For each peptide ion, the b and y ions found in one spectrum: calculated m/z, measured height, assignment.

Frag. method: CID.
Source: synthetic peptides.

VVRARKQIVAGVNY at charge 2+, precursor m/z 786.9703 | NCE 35
296.124	2	y2
355.245	4	b3
395.193	1	y3
419.772	1	b7(2+)
426.282	1	b4
452.214	1	y4
476.314	1	b8(2+)
496.282	1	y9(2+)
523.251	2	y5
525.848	6	b9(2+)
561.367	4	b10(2+)
574.333	1	y10(2+)
582.383	5	b5
589.878	8	b11(2+)
609.851	1	y11(2+)
622.320	2	y6
639.412	15	b12(2+)
687.902	23	y12(2+)
696.433	100	b13(2+)
710.478	3	b6
735.404	2	y7
737.436	2	y13(2+)
838.537	1	b7
863.462	1	y8
951.621	1	b8
991.557	4	y9
1050.689	1	b9
1121.727	1	b10
1147.658	3	y10
1178.748	2	b11
1218.695	6	y11
1277.816	1	b12
1374.796	1	y12
1391.859	1	b13

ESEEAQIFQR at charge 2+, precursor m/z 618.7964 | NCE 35
175.119	3	y1
217.082	2	b2
303.178	21	y2
346.124	3	b3
346.198	3	y5(2+)
381.716	1	y6(2+)
446.238	2	y7(2+)
450.246	100	y3
475.167	4	b4
510.759	15	y8(2+)
546.204	9	b5
554.275	4	y9(2+)
563.330	60	y4
674.263	10	b6
691.389	45	y5
762.426	31	y6
787.347	18	b7
891.468	10	y7
934.415	8	b8
1020.511	4	y8
1062.474	10	b9
1107.543	1	y9

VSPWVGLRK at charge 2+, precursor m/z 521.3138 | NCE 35
147.113	1	y1
187.108	1	b2
284.160	3	b3
303.214	1	y2
379.737	1	y6(2+)
416.298	1	y3
428.264	100	y7(2+)
448.261	1	b8(2+)
470.240	1	b4
471.780	12	y8(2+)
473.319	7	y4
569.308	2	b5
572.388	5	y5
626.330	1	b6
739.414	1	b7
758.467	2	y6
855.520	6	y7
895.515	1	b8
942.552	1	y8

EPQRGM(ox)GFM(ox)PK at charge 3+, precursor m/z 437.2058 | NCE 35
147.113	1	y1
196.104	1	y3(2+)
227.103	1	b2
244.166	5	y2
256.135	1	b4(2+)
269.638	1	y4(2+)
298.149	5	y5(2+)
355.161	1	b3
358.163	1	b6(2+)
371.667	12	y6(2+)
386.674	1	b7(2+)
391.201	3	y3
400.177	14	y7(2+)
460.208	1	b8(2+)
478.228	100	y8(2+)
511.262	1	b4
533.726	9	b9(2+)
538.269	32	y4
542.257	5	y9(2+)
568.284	1	b5
590.784	1	y10(2+)
595.291	44	y5
715.319	1	b6
742.326	3	y6
772.341	1	b7
799.348	4	y7

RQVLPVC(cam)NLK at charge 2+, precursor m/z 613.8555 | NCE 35
260.197	8	y2
285.167	2	b2
297.690	7	b5(2+)
317.173	1	y5(2+)
347.224	3	b6(2+)
365.699	1	y6(2+)
374.240	9	y3
384.235	11	b3
422.241	1	y7(2+)
427.239	8	b7(2+)
484.261	10	b8(2+)
497.319	100	b4
534.270	22	y4
540.803	17	b9(2+)
594.372	3	b5
633.339	2	y5
693.441	59	b6
730.392	53	y6
843.476	8	y7
853.471	27	b7
942.544	4	y8
967.514	50	b8
1070.603	9	y9
1080.598	40	b9

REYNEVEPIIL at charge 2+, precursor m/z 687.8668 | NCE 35
245.186	6	y2
286.151	1	b2
358.270	1	y3
455.323	18	y4
460.709	1	b7(2+)
509.235	5	b8(2+)
563.257	1	b4
565.777	24	b9(2+)
584.365	6	y5
622.320	100	b10(2+)
692.300	1	b5
791.368	9	b6
812.476	1	y7
920.411	32	b7
926.519	1	y8
1017.464	1	b8
1089.583	1	y9
1130.548	21	b9
1218.625	1	y10
1243.632	1	b10

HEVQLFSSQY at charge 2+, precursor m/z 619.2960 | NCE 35
182.081	2	y1
267.109	1	b2
304.164	2	b5(2+)
310.140	10	y2
366.177	2	b3
377.698	6	b6(2+)
397.172	11	y3
421.214	14	b7(2+)
464.730	5	b8(2+)
484.204	55	y4
494.236	10	b4
528.759	21	b9(2+)
607.320	27	b5
631.272	15	y5
744.356	10	y6
754.388	100	b6
841.420	30	b7
872.415	3	y7
928.452	11	b8
971.483	1	y8
1056.511	15	b9

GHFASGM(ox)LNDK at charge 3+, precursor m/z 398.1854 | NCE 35
147.113	2	y1
195.088	2	b2
207.100	1	b4(2+)
245.137	9	y4(2+)
250.616	1	b5(2+)
262.140	5	y2
279.127	1	b6(2+)
318.655	20	y5(2+)
342.156	1	b3
347.165	12	y6(2+)
352.645	47	b7(2+)
376.183	38	y3
390.681	4	y7(2+)
409.187	10	b8(2+)
413.193	3	b4
426.200	1	y8(2+)
466.208	3	b9(2+)
489.267	100	y4
500.225	6	b5
523.722	3	b10(2+)
557.247	10	b6
568.264	1	y10(2+)
636.302	5	y5
693.324	1	y6
704.282	6	b7
780.356	1	y7
817.366	1	b8

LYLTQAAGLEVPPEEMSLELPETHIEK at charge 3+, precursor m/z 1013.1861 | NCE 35
389.239	1	y3
390.239	1	b3
427.224	1	y7(2+)
483.766	1	y8(2+)
491.286	1	b4
526.298	1	y4
548.288	1	y9(2+)
619.345	1	b5
627.346	1	y5
648.346	1	y11(2+)
690.382	2	b6
713.866	1	y12(2+)
756.389	1	y6
761.419	5	b7
778.387	1	y13(2+)
818.441	3	b8
842.909	1	y14(2+)
853.441	11	y7
891.435	1	y15(2+)
931.525	9	b9
939.961	100	y16(2+)
966.525	4	y8
989.496	27	y17(2+)
1054.017	26	y18(2+)
1060.567	7	b10
1095.568	3	y9
1110.559	13	y19(2+)
1139.070	50	y20(2+)
1159.636	15	b11
1174.588	28	y21(2+)
1208.652	1	y10
1210.107	21	y22(2+)
1256.688	1	b12
1274.136	6	y23(2+)
1295.684	1	y11
1324.660	8	y24(2+)
1325.159	8	b24(2+)
1353.741	1	b13
1381.202	4	y25(2+)
1381.702	4	b25(2+)
1426.725	1	y12
1462.734	1	y26(2+)
1482.784	1	b14
1555.767	1	y13
1611.826	1	b15
1684.810	1	y14
1742.867	1	b16
1781.863	1	y15
1829.899	1	b17
1878.915	2	y16
1942.983	1	b18
1977.984	1	y17

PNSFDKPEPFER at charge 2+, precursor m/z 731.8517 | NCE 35
212.103	2	b2
299.135	6	b3
304.162	1	y2
345.166	1	b6(2+)
387.693	1	y6(2+)
446.203	4	b4
451.740	4	y7(2+)
458.214	1	b8(2+)
509.254	1	y8(2+)
548.283	41	y4
561.230	40	b5
580.275	1	b10(2+)
582.788	1	y9(2+)
626.304	24	y10(2+)
644.796	2	b11(2+)
677.325	4	y5
683.325	16	y11(2+)
689.325	29	b6
774.378	100	y6
786.378	1	b7
902.473	58	y7
915.421	24	b8
1012.473	1	b9
1017.500	15	y8
1159.542	3	b10
1164.568	7	y9
1251.600	7	y10
1288.584	8	b11
1365.643	1	y11

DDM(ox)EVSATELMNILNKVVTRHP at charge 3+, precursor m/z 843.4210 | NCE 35
253.130	1	y2
305.177	1	y5(2+)
354.711	1	y6(2+)
378.097	3	b3
409.231	1	y3
475.780	1	y8(2+)
507.139	7	b4
510.278	1	y4
532.322	1	y9(2+)
606.208	7	b5
609.347	3	y5
645.886	2	y11(2+)
693.240	3	b6
708.415	6	y6
711.406	4	y12(2+)
764.277	4	b7
767.948	4	y13(2+)
832.469	6	y14(2+)
865.324	2	b8
882.993	17	y15(2+)
910.924	1	b16(2+)
918.512	18	y16(2+)
950.553	1	y8
960.458	2	b17(2+)
962.028	100	y17(2+)
994.367	1	b9
1009.992	1	b18(2+)
1011.562	29	y18(2+)
1060.516	1	b19(2+)
1063.637	1	y9
1076.083	20	y19(2+)
1107.451	1	b10
1138.567	1	b20(2+)
1149.601	2	y20(2+)
1176.721	1	y10
1207.096	9	b21(2+)
1207.114	9	y21(2+)
1238.492	1	b11
1290.764	1	y11
1352.534	1	b12
1421.805	1	y12
1465.619	1	b13

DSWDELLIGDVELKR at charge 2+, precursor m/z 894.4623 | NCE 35
303.214	1	y2
389.146	2	b3
408.732	1	y7(2+)
416.298	5	y3
465.274	1	y8(2+)
504.173	2	b4
545.341	5	y4
578.358	1	y10(2+)
633.215	5	b5
642.880	7	y11(2+)
644.409	27	y5
700.393	4	y12(2+)
746.299	12	b6
759.436	14	y6
793.433	7	y13(2+)
807.406	1	b14(2+)
816.457	100	y7
836.949	24	y14(2+)
859.383	18	b7
929.541	58	y8
972.467	8	b8
1029.489	2	b9
1042.625	42	y9
1144.516	2	b10
1155.710	16	y10
1243.584	1	b11
1284.752	5	y11
1372.627	1	b12
1399.779	4	y12
1485.711	1	b13
1585.858	1	y13
1613.806	1	b14

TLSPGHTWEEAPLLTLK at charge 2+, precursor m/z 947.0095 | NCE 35
302.171	1	b3
361.245	4	y3
399.224	1	b4
456.245	1	b5
474.329	2	y4
505.241	1	b9(2+)
507.298	1	y9(2+)
587.413	1	y5
593.304	3	b6
600.337	1	y10(2+)
605.280	1	b11(2+)
650.861	1	y11(2+)
653.807	1	b12(2+)
684.465	12	y6
694.352	4	b7
710.349	6	b13(2+)
719.390	12	y12(2+)
747.901	5	y13(2+)
755.503	9	y7
766.891	1	b14(2+)
796.428	100	y14(2+)
817.415	2	b15(2+)
839.944	47	y15(2+)
873.957	1	b16(2+)
880.431	3	b8
884.545	8	y8
896.486	1	y16(2+)
1009.474	3	b9
1013.588	10	y9
1138.516	4	b10
1199.667	18	y10
1209.553	10	b11
1300.715	18	y11
1306.606	1	b12
1419.690	3	b13
1437.774	2	y12
1494.795	1	y13
1532.774	4	b14
1591.848	3	y14
1633.822	1	b15
1678.880	1	y15
1746.906	1	b16

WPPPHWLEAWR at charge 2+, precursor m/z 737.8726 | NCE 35
284.139	5	b2
308.156	1	b5(2+)
361.198	1	y2
381.192	3	b3
401.195	3	b6(2+)
432.235	3	y3
478.245	1	b4
499.254	11	y7(2+)
522.259	1	b8(2+)
547.780	5	y8(2+)
561.278	2	y4
596.307	100	y9(2+)
615.304	2	b5
644.833	30	y10(2+)
674.362	5	y5
801.383	2	b6
860.441	5	y6
914.467	1	b7
997.500	2	y7
1043.510	2	b8
1094.553	7	y8
1114.547	1	b9
1191.606	56	y9
1288.659	1	y10
1300.626	1	b10